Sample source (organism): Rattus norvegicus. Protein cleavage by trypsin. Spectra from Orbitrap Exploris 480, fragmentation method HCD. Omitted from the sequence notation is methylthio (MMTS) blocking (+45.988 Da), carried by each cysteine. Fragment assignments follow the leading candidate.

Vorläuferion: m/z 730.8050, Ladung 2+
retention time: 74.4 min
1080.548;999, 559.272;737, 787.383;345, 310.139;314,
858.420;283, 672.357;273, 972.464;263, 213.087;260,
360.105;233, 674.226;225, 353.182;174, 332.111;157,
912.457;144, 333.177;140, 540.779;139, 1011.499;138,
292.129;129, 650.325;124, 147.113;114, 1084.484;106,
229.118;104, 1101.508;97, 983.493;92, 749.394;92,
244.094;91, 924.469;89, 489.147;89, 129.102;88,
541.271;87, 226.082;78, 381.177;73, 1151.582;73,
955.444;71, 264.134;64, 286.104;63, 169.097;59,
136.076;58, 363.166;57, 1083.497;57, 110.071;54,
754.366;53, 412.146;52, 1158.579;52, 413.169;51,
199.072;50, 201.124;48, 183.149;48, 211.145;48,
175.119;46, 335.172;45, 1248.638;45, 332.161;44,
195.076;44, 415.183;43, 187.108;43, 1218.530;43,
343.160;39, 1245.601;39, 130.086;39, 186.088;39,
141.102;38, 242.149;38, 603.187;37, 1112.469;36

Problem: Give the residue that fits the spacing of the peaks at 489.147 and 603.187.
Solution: The spacing of 114.040 matches asparagine (N), whose residue mass is 114.043.

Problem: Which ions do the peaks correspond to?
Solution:
* 129.102 = y1-H2O
* 130.086 = y1-NH3
* 147.113 = y1
* 183.149 = internal LP-CO
* 186.088 = internal NA
* 201.124 = internal VE-CO
* 211.145 = internal LP
* 226.082 = internal EN-H2O
* 229.118 = internal VE
* 244.094 = internal EN
* 332.111 = a3
* 333.177 = y3
* 343.160 = internal VEN
* 360.105 = b3
* 413.169 = internal PEGE
* 489.147 = b4
* 559.272 = y5
* 603.187 = b5
* 672.357 = y6
* 674.226 = b6
* 787.383 = y7
* 858.420 = y8
* 955.444 = y9-NH3
* 972.464 = y9
* 1083.497 = y10-H2O
* 1084.484 = y10-NH3
* 1101.508 = y10

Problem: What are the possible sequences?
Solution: [-17.0265]-QCVENADLPEGEK
Estimated probability: 99%

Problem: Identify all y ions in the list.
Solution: y1, y3, y5, y6, y7, y8, y9 and y10.